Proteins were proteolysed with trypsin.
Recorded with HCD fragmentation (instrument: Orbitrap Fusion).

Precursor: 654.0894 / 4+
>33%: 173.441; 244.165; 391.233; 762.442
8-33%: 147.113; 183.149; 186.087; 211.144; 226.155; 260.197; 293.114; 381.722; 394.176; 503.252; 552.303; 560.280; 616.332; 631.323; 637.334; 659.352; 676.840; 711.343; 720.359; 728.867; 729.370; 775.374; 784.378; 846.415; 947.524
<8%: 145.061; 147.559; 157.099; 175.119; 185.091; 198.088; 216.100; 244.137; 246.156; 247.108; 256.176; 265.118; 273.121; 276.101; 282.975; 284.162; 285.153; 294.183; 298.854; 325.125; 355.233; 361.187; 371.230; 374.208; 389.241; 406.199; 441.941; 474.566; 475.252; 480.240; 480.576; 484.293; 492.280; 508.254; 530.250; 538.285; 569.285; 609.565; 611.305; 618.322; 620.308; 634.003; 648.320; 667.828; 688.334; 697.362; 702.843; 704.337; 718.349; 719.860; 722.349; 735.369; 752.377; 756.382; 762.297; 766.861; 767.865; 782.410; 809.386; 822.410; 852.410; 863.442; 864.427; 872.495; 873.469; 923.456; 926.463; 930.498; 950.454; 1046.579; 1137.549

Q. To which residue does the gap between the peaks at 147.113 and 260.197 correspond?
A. Gap 113.084: leucine or isoleucine (L/I), residue mass 113.084.

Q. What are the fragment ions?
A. y1 +K at 147.11, y2 +I at 260.20, y3 +E at 389.24, y4 +Y at 552.30, y6 +PI at 762.44, y6²⁺ at 381.72, y8 +GQ at 947.52, y9 +V at 1046.58, b2 +VR at 256.18, b4 +DL at 484.29, b5 +M(+15.99) at 631.32, b6 +S at 718.35, b7 +Q at 846.42, b9²⁺ +KY at 569.29, b11²⁺ +TG at 648.32, b12²⁺ +G at 676.84, b13²⁺ +S at 720.36, b13³⁺ at 480.58, b14²⁺ +Q at 784.38, b17²⁺ +VGQ at 926.46, y3-H2O at 371.23, y7-H2O at 872.50, y7-NH3 at 873.47, y8-NH3 at 930.50, b9-H2O²⁺ at 560.28, b10-NH3²⁺ at 611.31, b12-H2O²⁺ at 667.83, b13-H2O²⁺ at 711.34, b14-H2O²⁺ at 775.37, internal-TGG-H2O at 198.09, internal-TGG at 216.10, internal-GSQ at 273.12, internal-PIY at 374.21, internal-IYE at 406.20, internal-PIYE at 503.25, internal-PIYEI at 616.33

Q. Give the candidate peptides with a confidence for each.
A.
- VRDLM(+15.99)SQKYTGGSQVGQPIYEIK - very high, 99%

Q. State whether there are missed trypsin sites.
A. Yes; the enzyme missed 2, after R2 and K8.

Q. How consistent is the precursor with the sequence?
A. Since the calculated m/z is 654.0890, the error works out to +0.6 ppm.